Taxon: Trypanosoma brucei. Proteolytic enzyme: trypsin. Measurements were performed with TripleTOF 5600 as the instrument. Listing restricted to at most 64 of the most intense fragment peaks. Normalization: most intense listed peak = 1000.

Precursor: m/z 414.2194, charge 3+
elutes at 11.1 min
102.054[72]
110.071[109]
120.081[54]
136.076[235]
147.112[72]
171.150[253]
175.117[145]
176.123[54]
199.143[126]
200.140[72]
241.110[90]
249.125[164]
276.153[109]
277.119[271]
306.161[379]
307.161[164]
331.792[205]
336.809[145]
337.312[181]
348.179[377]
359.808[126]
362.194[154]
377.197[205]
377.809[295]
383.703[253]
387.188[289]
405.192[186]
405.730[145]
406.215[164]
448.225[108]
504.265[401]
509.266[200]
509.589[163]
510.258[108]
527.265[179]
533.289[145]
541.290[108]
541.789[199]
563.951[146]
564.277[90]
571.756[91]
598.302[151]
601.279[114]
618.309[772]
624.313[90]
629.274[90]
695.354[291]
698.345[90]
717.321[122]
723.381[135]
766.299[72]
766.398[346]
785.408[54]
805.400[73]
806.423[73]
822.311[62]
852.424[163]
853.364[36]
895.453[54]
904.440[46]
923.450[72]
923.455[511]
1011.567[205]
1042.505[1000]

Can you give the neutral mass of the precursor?
1239.636 Da. Working: subtract the proton mass 1.00728 from the m/z, then multiply by 3.

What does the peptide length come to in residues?
The peptide is 11 residues long.

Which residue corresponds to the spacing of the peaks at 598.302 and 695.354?
Difference 97.052, in line with proline (P) (residue mass 97.053).

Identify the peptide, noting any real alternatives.
VVFEAPASHQR
P(correct): 0.99
Runners-up: none close

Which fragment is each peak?
1042.505 y9, 348.179 y6^2, 766.398 y7, 695.354 y6, 171.150 a2, 383.703 y7^2, 509.266 y4-H2O, 527.265 y4, 598.302 y5, 175.117 y1, 199.143 b2, 110.071 Imm-H, 448.225 y8^2, 102.054 Imm-E, 895.453 y8, 120.081 Imm-F